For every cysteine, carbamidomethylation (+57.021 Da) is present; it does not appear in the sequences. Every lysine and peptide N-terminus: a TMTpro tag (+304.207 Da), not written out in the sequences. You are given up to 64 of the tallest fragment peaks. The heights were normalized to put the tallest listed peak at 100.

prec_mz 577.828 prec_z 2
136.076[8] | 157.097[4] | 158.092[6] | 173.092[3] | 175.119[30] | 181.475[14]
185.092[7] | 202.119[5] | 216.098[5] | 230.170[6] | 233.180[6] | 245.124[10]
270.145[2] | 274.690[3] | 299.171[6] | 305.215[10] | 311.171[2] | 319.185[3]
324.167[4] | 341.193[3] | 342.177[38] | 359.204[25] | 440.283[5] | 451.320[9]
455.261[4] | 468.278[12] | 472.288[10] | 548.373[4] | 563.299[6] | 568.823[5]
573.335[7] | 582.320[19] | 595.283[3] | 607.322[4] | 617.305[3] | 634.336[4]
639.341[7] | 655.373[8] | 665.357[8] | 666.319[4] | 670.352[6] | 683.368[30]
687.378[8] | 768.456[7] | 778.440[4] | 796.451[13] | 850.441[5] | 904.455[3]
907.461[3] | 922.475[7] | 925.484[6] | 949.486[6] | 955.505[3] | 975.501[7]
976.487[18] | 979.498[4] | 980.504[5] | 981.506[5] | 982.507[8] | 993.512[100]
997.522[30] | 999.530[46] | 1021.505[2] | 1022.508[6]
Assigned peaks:
| m/z | ion |
|---|---|
| 175.119 | y1 |
| 359.204 | y3 |
| 472.288 | y4 |
| 573.335 | y5 |
| 687.378 | y6 |
| 468.278 | b1 |
| 582.320 | b2 |
| 683.368 | b3 |
| 796.451 | b4 |
| 158.092 | y1-17 |
| 245.124 | y2-17 |
| 341.193 | y3-18 |
| 342.177 | y3-17 |
| 455.261 | y4-17 |
| 670.352 | y6-17 |
| 665.357 | b3-18 |
| 778.440 | b4-18 |
| 440.283 | a1 |
| 655.373 | a3 |
| 768.456 | a4 |
| 568.823 | p-18^2+ |
| 136.076 | imm. Y |
| 305.215 | tag ion |
First choice: YNTLPSR
Probability correct: 0.99
Formula: C45[13C]7H84N12[15N]2O15
Share of listed intensity explained: 42%
Backbone bonds with an ion: 5 of 6

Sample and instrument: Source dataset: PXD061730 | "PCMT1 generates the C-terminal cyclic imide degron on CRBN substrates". The study covers Homo sapiens and Mus musculus. Protein cleavage by trypsin. MS2 spectra: HCD, acquired on Orbitrap Eclipse.